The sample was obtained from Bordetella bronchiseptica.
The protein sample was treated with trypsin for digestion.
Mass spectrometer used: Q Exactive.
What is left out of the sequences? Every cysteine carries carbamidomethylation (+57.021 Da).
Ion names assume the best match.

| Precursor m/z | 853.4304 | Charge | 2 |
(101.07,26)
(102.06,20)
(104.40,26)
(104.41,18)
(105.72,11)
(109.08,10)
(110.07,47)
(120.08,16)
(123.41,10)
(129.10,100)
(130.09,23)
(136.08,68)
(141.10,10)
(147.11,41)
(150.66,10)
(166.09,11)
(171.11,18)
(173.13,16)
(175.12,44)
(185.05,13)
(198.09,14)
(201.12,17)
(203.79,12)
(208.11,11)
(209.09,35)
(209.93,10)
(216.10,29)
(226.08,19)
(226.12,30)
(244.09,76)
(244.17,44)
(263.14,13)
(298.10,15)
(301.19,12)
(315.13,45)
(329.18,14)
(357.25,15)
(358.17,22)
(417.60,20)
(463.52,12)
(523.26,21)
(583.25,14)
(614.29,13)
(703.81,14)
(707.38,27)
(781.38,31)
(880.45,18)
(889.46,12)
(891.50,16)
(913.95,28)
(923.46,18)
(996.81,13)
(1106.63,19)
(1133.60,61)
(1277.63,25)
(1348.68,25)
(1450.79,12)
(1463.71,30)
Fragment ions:
- internal DAG, 244.09
- y11+, 1133.60
- y1+, 175.12
- b2-NH3+, 226.12
- y15+, 1463.71
- internal AGS, 216.10
- y7+, 707.38
- y14+, 1348.68
- y13+, 1277.63
- b3+, 358.17
- y5+, 523.26
- y9+, 923.46
- F immonium, 120.08
- internal AGS-H2O, 198.09
Match: NKDAGSPLTDLAGGSFR 99%
Modified residues: none; Chemical formula: C72H116N22O26; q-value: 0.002; Protein: oxoglutarate dehydrogenase (succinyl-transferring) (sucA, A0ABR4RIU2); Protein positions: 798-814; Neutral mass: 1704.846 Da